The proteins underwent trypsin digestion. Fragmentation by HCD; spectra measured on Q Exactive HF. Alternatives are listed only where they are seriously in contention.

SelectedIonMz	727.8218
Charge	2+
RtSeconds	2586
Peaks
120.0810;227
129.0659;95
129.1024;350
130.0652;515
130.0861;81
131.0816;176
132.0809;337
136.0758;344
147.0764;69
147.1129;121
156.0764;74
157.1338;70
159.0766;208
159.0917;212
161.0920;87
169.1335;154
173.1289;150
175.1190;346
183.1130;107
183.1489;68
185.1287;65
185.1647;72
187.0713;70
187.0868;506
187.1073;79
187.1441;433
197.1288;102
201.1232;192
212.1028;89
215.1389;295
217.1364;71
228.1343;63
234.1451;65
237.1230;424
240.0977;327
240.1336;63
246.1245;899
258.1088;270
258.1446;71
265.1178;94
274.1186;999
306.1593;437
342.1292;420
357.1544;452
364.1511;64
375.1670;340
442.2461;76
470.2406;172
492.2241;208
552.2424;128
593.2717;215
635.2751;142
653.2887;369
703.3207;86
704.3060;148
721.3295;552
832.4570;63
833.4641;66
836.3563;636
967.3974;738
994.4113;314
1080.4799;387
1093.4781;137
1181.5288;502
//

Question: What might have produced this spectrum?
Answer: SWTLMDQTGEMR
Confidence: 0.99

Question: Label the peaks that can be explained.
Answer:
ion	m/z
y1+ +R	175.1190
y2+ +M	306.1593
y4+ +GE	492.2241
y5+ +T	593.2717
y6+ +Q	721.3295
y7+ +D	836.3563
y8+ +M	967.3974
y9+ +L	1080.4799
y10+ +T	1181.5288
b2+ +SW	274.1186
b3+ +T	375.1670
y6-H2O+	703.3207
y6-NH3+	704.3060
b3-H2O+	357.1544
b4-H2O+	470.2406
a2+	246.1245
int(TG-CO)	131.0816
int(TG)	159.0766
int(GE)	187.0713
int(TL-CO)	187.1441
int(TL-H2O)	197.1288
int(TL)	215.1389
W immonium	159.0917

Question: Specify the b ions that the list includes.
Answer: b2 and b3.